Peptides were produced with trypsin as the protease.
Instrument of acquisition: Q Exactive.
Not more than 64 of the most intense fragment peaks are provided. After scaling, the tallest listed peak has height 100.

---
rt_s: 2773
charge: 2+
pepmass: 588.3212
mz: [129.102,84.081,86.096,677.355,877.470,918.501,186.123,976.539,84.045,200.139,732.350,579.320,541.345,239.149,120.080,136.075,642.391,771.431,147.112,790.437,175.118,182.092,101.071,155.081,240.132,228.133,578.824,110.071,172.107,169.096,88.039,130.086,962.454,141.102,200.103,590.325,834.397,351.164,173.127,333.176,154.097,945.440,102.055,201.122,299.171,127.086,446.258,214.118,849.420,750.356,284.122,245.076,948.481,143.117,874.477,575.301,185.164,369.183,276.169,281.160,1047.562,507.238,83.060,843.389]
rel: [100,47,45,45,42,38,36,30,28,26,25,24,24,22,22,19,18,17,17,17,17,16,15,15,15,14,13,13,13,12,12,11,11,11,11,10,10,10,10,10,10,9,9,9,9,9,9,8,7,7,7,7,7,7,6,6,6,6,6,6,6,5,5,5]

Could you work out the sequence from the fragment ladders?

The neutral mass of the precursor (m/z 588.3212, 2+) is 1174.628 Da.

Stepping through the y ions from the C-terminus, beginning from water plus a proton (19.018):
y1 175.118: +156.100 = R
y? 590.325: +415.207 = a gap that this step does not resolve
y? 677.355: +87.030 = S
y? 790.437: +113.082 = L/I
y? 877.470: +87.033 = S
y? 976.539: +99.069 = V
y? 1047.562: +71.023 = A
Interval from the last y ion to the full peptide (MH+): 128.07 = Q

The b ladder begins at 1.007 (a proton) and is read from the N-terminus:
b2 200.103: +199.096 = possibly A + Q (order not shown)
b3 299.171: +99.068 = V

That gives QAVSLS<415.207>R; these steps do not settle the rest. Any L could be I.

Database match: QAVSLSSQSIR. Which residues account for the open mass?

415.207: SQSI, 415.207 by calculation
Peptide mass: 1174.631 Da (calculated).

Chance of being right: 0.99
Interpreted peaks: {"y1+ +R": 175.118, "y5+": 590.325, "y6+ +S": 677.355, "y7+ +L": 790.437, "y8+ +S": 877.470, "y9+ +V": 976.539, "y10+ +A": 1047.562, "b2+ +QA": 200.103, "b3+ +V": 299.171, "b2-H2O+": 182.092, "b3-H2O+": 281.160, "a1+": 101.071, "a2+": 172.107, "prec-H2O++": 579.320, "imm. Q-NH3": 84.045, "imm. L/I": 86.096}